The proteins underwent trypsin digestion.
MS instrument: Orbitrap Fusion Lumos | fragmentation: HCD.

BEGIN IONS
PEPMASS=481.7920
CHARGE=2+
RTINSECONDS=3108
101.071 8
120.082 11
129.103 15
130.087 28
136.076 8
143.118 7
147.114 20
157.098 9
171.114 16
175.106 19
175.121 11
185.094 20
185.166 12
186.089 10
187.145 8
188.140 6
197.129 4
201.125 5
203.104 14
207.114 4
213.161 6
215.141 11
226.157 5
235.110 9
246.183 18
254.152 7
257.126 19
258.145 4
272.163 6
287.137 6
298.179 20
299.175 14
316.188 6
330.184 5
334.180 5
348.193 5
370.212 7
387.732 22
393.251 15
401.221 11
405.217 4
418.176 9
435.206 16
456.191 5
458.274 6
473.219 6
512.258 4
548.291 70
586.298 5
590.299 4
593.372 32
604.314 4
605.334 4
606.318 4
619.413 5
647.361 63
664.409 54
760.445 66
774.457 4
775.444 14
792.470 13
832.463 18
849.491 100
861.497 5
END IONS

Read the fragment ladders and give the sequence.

Precursor (2+) at m/z 481.7920: neutral mass 961.569 Da.

For the y series, read from the C-terminus and start from water plus a proton (19.018):
y1 147.114: +128.096 = K
y2 246.183: +99.069 = V
y3 393.251: +147.068 = F
y5 593.372: +200.121 = maybe L/I + S, or T + V; order not shown
y6 664.409: +71.037 = A
y7 792.470: +128.061 = Q
y8 849.491: +57.021 = G
Delta mass, final y ion to intact peptide (MH+): 113.09 = L/I

We read the b series from the N-terminus, starting from a proton (1.007):
b2 171.114: +170.107 = maybe A + V, or G + L/I; order not shown
b3 299.175: +128.061 = Q
b4 370.212: +71.037 = A

These singly charged ions give only part of the sequence: LGQA[200.121]FVK. L stands for leucine or isoleucine, which have the same mass.

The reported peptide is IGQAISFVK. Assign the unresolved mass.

IS accounts for the 200.121 gap (calc. 200.116).
The peptide's calculated mass is 961.560 Da.

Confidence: confident
Ions assigned: Q immonium (101.071) | F immonium (120.082) | y1-H2O (129.103) | y1-NH3 (130.087) | a2 (143.118) | y1 (147.114) | b2 (171.114) | GQ internal (186.089) | IS internal (201.125) | SF-CO internal (207.114) | SF internal (235.110) | y2 (246.183) | AIS-H2O internal (254.152) | GQA internal (257.126) | AIS internal (272.163) | b3 (299.175) | ISF-H2O internal (330.184) | SFV internal (334.180) | ISF internal (348.193) | b4 (370.212) | y7-H2O++ (387.732) | y3 (393.251) | y5 (593.372) | y6 (664.409) | y7-H2O (774.457) | y7-NH3 (775.444) | y7 (792.470) | y8-NH3 (832.463) | y8 (849.491)
Likely also present: TTLVIMER/2 at m/z 481.77, with y1 (175.121) | b2 (203.104) | b3 (316.188) | y3 (435.206) | y4 (548.291) | y5 (647.361) | y6 (760.445) | y7 (861.497)